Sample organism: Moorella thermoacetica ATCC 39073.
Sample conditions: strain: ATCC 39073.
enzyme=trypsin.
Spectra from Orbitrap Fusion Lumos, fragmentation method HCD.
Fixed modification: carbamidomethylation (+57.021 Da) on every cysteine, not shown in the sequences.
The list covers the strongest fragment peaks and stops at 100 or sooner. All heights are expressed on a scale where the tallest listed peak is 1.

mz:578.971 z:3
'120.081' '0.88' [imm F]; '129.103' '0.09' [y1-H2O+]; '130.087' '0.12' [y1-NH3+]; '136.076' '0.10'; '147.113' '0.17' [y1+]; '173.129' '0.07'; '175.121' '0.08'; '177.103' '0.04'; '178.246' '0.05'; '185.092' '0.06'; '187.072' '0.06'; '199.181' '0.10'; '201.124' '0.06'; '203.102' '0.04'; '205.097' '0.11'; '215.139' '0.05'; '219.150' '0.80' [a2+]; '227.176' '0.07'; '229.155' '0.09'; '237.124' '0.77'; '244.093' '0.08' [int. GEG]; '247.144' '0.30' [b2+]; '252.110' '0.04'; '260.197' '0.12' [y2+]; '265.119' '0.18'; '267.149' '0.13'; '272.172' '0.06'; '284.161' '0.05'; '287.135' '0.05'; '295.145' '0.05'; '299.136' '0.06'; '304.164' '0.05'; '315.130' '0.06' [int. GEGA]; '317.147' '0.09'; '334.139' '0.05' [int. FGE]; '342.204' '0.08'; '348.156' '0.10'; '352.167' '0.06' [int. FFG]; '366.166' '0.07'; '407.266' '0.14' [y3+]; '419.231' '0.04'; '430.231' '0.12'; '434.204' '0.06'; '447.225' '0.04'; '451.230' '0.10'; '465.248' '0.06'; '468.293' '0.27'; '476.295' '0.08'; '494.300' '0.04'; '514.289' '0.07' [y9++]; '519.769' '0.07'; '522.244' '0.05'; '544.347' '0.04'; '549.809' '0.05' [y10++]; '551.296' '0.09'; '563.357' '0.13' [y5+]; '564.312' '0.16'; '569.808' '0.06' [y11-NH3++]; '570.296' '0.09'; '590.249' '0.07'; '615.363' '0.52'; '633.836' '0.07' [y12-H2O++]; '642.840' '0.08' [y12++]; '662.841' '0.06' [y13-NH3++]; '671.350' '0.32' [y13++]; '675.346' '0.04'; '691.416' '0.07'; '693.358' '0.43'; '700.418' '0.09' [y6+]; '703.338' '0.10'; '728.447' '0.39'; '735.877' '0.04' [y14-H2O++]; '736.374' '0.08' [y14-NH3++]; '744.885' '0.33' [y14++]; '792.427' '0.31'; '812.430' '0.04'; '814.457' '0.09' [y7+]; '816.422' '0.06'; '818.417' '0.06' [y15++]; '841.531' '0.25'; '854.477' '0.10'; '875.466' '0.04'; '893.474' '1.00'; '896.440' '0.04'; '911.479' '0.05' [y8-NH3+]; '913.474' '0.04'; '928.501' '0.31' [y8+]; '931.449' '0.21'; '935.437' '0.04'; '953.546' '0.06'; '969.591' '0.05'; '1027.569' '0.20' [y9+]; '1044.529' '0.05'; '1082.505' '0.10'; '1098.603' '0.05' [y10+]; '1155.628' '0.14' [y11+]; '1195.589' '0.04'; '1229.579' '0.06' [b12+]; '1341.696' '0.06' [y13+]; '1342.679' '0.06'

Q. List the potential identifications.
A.
1. VFFGEGAVNNHGVFLK (confidence 0.99)
Probable co-eluting peptide: TYTVELFER, 2+, precursor 579.29. Ions: 175.121: y1+, 265.119: b2+, 304.164: y2+, 366.166: b3+, 451.230: y3+, 564.312: y4+, 693.358: y5+, 792.427: y6+, 893.474: y7+